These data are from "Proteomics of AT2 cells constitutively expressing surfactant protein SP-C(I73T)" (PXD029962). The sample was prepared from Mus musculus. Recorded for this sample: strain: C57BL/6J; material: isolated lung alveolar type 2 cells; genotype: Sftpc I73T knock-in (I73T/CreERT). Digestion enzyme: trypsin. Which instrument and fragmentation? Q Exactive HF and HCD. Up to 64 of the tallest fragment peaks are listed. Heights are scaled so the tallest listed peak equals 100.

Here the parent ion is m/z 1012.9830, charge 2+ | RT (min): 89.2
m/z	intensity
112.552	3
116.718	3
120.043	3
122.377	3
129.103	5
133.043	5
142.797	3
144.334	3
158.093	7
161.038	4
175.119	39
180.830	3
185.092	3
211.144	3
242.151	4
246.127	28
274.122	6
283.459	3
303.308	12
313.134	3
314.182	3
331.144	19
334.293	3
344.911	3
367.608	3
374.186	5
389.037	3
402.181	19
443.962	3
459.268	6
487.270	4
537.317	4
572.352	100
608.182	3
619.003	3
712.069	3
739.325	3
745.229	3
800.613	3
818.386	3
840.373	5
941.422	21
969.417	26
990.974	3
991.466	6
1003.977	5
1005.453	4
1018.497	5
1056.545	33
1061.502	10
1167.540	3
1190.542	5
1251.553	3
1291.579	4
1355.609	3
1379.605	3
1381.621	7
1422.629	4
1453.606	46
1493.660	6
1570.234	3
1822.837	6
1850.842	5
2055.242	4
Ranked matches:
* C[+57.0215]IGAIAMTEPGAGSDLQGVR + a sodium ion in place of a proton (+21.982 Da) (site open) 0.40
* something else 0.60
Annotated peaks: 133.043 a1 | 158.093 y1-NH3 | 175.119 y1 | 242.151 internal-LQ | 246.127 a2 | 274.122 b2 | 313.134 b3-H2O | 314.182 y3-NH3 | 331.144 b3 | 374.186 a4 | 402.181 b4 | 459.268 y4 | 572.352 y5 | 818.386 b8 | 941.422 a9 | 969.417 b9 | 1003.977 precursor-H2O^2+ | 1056.545 y11 | 1190.542 y12-NH3 | 1251.553 b13 | 1422.629 y14-NH3 | 1453.606 b15 | 1493.660 y15-NH3 | 1822.837 a19 | 1850.842 b19